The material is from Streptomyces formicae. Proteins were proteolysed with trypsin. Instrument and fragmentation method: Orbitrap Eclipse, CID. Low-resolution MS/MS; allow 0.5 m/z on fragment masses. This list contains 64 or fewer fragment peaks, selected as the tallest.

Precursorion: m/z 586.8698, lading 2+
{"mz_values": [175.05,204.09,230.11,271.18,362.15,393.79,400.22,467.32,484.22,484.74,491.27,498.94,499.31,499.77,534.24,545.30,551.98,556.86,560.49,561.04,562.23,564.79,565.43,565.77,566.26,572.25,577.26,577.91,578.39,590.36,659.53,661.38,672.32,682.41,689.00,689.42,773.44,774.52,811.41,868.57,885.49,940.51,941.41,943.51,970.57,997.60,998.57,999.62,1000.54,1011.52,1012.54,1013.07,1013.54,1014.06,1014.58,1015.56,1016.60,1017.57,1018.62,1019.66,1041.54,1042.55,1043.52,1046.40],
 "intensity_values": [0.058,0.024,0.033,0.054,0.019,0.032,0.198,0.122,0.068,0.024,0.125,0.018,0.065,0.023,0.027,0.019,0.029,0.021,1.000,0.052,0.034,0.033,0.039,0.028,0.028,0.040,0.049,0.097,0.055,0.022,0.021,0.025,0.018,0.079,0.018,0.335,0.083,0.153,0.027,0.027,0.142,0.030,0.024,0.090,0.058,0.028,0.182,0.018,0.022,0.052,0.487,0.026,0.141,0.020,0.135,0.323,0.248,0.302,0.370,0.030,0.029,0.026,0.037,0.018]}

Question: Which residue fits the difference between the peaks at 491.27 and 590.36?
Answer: The interval measures 99.09 and matches valine (V), residue mass 99.07.

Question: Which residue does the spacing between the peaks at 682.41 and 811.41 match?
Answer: Difference 129.00, in line with glutamate (E) (residue mass 129.04).

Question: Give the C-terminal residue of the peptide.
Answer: Arginine [R].

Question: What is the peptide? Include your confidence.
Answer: [+304.2071]-GEVVPVLR
Certainty: 99%

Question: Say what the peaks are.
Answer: [(689.42, "b4"), (998.57, "b7"), (885.49, "b6"), (491.27, "b2"), (467.32, "y4-NH3"), (577.91, "precursor-H2O^2+"), (682.41, "y6"), (484.22, "y4"), (970.57, "a7"), (175.05, "y1"), (271.18, "y2-NH3"), (572.25, "b3-H2O"), (811.41, "y7"), (661.38, "a4"), (590.36, "b3"), (362.15, "b1"), (999.62, "b7 M+1")]